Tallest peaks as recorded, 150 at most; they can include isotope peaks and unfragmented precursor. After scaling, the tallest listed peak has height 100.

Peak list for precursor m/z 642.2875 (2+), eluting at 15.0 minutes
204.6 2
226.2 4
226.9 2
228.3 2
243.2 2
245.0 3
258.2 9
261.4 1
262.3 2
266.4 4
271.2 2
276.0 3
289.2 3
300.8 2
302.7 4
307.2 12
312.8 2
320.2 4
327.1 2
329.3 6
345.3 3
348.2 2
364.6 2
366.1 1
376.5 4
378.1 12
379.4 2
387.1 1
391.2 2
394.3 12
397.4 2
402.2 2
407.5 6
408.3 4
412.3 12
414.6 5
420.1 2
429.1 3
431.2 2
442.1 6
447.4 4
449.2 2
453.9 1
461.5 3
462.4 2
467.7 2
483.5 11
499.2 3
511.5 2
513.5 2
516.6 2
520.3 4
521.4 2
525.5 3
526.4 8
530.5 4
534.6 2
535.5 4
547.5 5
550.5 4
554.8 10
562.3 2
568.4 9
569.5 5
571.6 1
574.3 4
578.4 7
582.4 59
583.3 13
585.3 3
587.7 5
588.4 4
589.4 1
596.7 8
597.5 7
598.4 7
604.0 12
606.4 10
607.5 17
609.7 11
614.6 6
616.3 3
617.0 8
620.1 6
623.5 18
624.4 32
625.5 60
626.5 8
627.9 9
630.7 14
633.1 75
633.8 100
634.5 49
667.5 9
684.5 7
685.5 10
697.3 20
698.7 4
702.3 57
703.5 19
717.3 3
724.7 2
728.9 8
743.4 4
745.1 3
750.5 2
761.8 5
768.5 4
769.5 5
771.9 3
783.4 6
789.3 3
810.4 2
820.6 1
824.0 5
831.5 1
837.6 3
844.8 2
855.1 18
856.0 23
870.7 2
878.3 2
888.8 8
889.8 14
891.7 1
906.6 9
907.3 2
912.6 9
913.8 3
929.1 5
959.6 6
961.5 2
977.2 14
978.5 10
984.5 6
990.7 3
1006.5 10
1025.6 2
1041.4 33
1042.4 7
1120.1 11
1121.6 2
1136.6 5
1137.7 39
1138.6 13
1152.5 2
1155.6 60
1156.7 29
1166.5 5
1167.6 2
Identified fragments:
- b2-NH3, 226.2
- y2, 307.2
- y3, 378.1
- b4-NH3, 412.3
- b4, 429.1
- b5-NH3, 499.2
- y5, 582.4
- y5 isotope, 583.3
- precursor-H2O(2+), 633.1
- y6, 697.3
- b7, 702.3
- b9, 906.6
- y9, 984.5
- y10, 1041.4
- y10 isotope, 1042.4
- y11, 1155.6
- y11 isotope, 1156.7
Best hit: KNGESADGFAC(cam)K, probability 99%
PTMs: carbamidomethylation on C11 | Formula: C52H82N16O20S | Matched intensity: 31% | Backbone bonds with an ion: 8 of 11 | Precursor neutral mass: 1282.560 Da | Residues the ladder does not order: S5-A6, G8-F9, C11-K12

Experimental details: Taxonomy: Verticillium longisporum. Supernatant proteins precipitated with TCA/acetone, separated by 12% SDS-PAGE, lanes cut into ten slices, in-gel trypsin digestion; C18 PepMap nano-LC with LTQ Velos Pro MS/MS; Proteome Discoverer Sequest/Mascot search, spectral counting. Conditions of this sample: strain: Vl43; material: culture supernatant (exoproteome); medium: simulated xylem medium; time: 4 days in test medium after 4 days pre-culture. Proteolytic enzyme: trypsin. Fragmentation: CID; instrument: LTQ Orbitrap Velos. Low-resolution MS/MS; allow 0.5 m/z on fragment masses.